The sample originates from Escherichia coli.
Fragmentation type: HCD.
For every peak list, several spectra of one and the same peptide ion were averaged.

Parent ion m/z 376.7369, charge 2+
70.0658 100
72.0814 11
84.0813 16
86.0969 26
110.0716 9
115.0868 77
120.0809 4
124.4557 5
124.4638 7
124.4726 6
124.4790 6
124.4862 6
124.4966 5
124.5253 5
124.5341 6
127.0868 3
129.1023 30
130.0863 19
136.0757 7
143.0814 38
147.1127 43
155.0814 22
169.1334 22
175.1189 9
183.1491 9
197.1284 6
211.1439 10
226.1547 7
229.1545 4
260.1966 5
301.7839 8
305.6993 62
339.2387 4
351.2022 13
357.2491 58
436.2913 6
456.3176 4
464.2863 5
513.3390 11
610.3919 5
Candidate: AAPGVPLK 99%
PTMs: none | Elemental formula: C35H61N9O9 | Monoisotopic mass: 751.4592 Da | Explained intensity: 86% | Bond coverage: 6 of 7 | Source protein: D-amino acid dehydrogenase (dadA, P0A6J5) | Position in protein: 56-63 | Order not fixed by the main ion series: none
Ion assignments:
147.1127 y1
260.1966 y2
357.2491 y3
456.3176 y4
513.3390 y5
610.3919 y6
305.6993 y6 2+
143.0814 b2
129.1023 y1-H2O
130.0863 y1-NH3
339.2387 y3-H2O
115.0868 a2
127.0868 internal-PG-CO
155.0814 internal-PG
169.1334 internal-VP-CO
183.1491 internal-PL-CO
197.1284 internal-VP
211.1439 internal-PL
351.2022 internal-PGVP
464.2863 internal-PGVPL
70.0658 P immonium
72.0814 V immonium
84.0813 K-NH3 immonium
86.0969 L/I immonium